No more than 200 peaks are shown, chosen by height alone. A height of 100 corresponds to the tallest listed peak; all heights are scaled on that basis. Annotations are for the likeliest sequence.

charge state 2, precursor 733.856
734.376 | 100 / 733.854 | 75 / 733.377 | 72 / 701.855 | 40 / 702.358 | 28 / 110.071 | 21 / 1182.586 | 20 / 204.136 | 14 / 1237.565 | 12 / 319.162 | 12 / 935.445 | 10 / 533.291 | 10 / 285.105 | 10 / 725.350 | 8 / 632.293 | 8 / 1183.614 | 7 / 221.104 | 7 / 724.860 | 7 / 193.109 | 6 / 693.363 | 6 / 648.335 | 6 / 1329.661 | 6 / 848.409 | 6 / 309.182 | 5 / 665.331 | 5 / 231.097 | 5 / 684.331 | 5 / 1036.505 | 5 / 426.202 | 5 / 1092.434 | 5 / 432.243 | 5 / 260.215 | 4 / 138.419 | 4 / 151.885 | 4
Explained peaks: 733.854: prec++, 701.855: prec-CH4SO++, 702.358: prec-CH4SO++ M+1, 110.071: immonium H, 1182.586: y_11, 204.136: y_2, 319.162: y_3, 533.291: y_5, 285.105: b_2, 725.350: prec-NH3++, 632.293: b_11++, 221.104: b_2-CH4SO, 724.860: prec-H2O++, 1329.661: y_12, 665.331: y_12++, 432.243: y_4
Rank 1: HM[Oxidation]GSDYKVTIDGK (very high)
Modifications: oxidation on M2
Calculated mass: 1465.6871 Da
Share of listed intensity explained: 50%
Bonds covered: 6 of 12
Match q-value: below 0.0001
Source protein: Chaperone protein DnaK (dnaK, A0A8S0WDN3)
Observed mass: 1465.697 Da
Residues whose order the peaks leave open: G3-V8, G12-K13

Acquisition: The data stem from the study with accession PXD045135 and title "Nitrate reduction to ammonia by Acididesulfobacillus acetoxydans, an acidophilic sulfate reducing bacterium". Sample origin: Acididesulfobacillus acetoxydans. Cells sonicated, proteins reduced, alkylated, captured by protein aggregation capture, trypsin digested, C8 cleanup; nanoLC EASY-nLC1000 C18 50 min gradient, Orbitrap Exploris 480 DDA, MaxQuant LFQ. Experimental condition: strain: DSM 29876; material: cells; medium: anoxic basal medium with glycerol and yeast extract; time: mid-exponential phase; treatment: nitrate as electron acceptor (20 mM nitrate). The digestion used trypsin. Recorded with HCD fragmentation (instrument: Orbitrap Exploris 480).